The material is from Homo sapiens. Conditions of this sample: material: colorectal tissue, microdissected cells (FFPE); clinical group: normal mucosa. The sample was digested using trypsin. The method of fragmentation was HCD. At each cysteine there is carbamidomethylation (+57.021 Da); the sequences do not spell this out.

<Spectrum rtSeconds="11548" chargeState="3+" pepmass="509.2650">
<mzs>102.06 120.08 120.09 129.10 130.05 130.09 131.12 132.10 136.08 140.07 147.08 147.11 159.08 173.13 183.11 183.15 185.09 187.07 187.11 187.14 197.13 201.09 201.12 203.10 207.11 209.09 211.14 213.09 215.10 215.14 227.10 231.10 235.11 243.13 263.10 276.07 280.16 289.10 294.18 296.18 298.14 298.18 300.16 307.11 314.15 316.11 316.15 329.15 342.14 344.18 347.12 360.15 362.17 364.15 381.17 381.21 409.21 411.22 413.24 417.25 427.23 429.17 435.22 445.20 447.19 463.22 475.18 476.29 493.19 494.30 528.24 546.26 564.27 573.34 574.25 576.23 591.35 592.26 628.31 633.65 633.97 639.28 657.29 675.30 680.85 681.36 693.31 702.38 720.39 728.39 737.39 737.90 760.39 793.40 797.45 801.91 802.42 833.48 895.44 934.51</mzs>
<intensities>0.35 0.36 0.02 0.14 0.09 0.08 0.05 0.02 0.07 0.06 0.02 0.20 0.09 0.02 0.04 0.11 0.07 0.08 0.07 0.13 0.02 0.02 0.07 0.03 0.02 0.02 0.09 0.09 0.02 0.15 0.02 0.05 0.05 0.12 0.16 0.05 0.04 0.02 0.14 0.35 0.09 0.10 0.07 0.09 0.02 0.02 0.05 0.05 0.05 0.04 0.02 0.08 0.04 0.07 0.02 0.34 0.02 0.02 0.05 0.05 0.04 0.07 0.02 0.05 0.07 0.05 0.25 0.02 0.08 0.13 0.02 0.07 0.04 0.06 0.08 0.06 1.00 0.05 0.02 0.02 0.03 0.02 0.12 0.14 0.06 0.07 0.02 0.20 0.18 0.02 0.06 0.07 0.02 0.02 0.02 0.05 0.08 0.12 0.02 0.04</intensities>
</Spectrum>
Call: ETFDVTLEPLSFK
Estimated confidence: 99%
PTMs: none | Formula: C71H108N14O23 | Bond coverage: 10 of 12 | Source protein: Coagulation factor XIII A chain (F13A1, P00488) | Residues: 572-584 | Residues the ladder does not order: E1-T2, F3-D4
Peak identities:
| m/z | ion |
|---|---|
| 102.06 | a1 |
| 120.08 | imm(F) |
| 129.10 | y1-H2O |
| 130.09 | y1-NH3 |
| 147.11 | y1 |
| 173.13 | int VT-CO |
| 183.11 | int VT-H2O |
| 183.15 | int PL-CO |
| 187.11 | int DV-CO |
| 187.14 | int TL-CO |
| 197.13 | int TL-H2O |
| 201.12 | int VT |
| 203.10 | a2 |
| 207.11 | int SF-CO |
| 209.09 | int EP-H2O |
| 211.14 | int PL |
| 213.09 | b2-H2O |
| 215.10 | int DV |
| 215.14 | int TL |
| 227.10 | int EP |
| 231.10 | b2 |
| 235.11 | int SF |
| 243.13 | int LE |
| 263.10 | int FD |
| 280.16 | int PLS-H2O |
| 294.18 | y2 |
| 296.18 | y5++ |
| 298.14 | int DVT-H2O |
| 298.18 | int PLS |
| 316.15 | int DVT |
| 344.18 | int TLE |
| 360.15 | b3-H2O |
| 362.17 | int FDV |
| 364.15 | int TFD |
| 381.21 | y3 |
| 463.22 | int TFDV |
| 475.18 | b4-H2O |
| 476.29 | y4-H2O |
| 493.19 | b4 |
| 494.30 | y4 |
| 564.27 | a5 |
| 573.34 | y5-H2O |
| 574.25 | b5-H2O |
| 591.35 | y5 |
| 592.26 | b5 |
| 675.30 | b6-H2O |
| 693.31 | b6 |
| 702.38 | y6-H2O |
| 720.39 | y6 |
| 833.48 | y7 |